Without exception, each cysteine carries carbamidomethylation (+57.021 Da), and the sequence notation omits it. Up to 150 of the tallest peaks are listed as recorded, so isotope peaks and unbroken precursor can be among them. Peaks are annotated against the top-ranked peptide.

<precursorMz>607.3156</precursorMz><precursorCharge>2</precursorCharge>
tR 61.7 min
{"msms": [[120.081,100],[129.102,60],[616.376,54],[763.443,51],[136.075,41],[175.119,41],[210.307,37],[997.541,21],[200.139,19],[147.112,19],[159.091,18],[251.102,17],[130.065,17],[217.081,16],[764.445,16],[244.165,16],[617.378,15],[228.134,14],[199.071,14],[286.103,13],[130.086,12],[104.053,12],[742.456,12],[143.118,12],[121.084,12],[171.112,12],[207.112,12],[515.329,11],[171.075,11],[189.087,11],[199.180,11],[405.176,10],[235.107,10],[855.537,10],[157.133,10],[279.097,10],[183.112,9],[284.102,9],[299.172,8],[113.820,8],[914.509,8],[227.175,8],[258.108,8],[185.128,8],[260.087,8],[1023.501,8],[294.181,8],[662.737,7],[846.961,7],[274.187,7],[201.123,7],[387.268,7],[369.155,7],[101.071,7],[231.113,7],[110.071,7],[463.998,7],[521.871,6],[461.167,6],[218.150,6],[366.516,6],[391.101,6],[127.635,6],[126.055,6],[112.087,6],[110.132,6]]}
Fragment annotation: 175.119: y1, 274.187: y2, 387.268: y3, 515.329: y4, 616.376: y5, 763.443: y6, 997.541: y8, 217.081: b2, 199.071: b2-H2O, 286.103: b3-H2O, 189.087: a2, 101.071: immonium Q, 112.087: immonium R-NH3, 120.081: immonium F, 121.084: immonium F M+1, 617.378: y5 M+1, 764.445: y6 M+1
Peptide matches: {"ESSFFTQLVR": "very high, 99%"}
Modifications: none; Elemental formula: C55H84N14O17; Theoretical neutral mass: 1212.6139 Da; Cleavages seen: 7 of 9; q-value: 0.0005; Residues the ladder does not order: E1-S2, S3-F4

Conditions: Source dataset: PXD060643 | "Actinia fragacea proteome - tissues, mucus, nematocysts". The sample derives from Actinia fragacea. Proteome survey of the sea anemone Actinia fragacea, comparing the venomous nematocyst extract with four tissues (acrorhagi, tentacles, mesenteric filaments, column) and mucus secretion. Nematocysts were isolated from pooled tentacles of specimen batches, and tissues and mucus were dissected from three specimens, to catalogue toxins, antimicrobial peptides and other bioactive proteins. Conditions of this sample: material: nematocysts; extract: SDT buffer protein extract, trypsin digest. Digestion: trypsin. Measured on Q Exactive HF.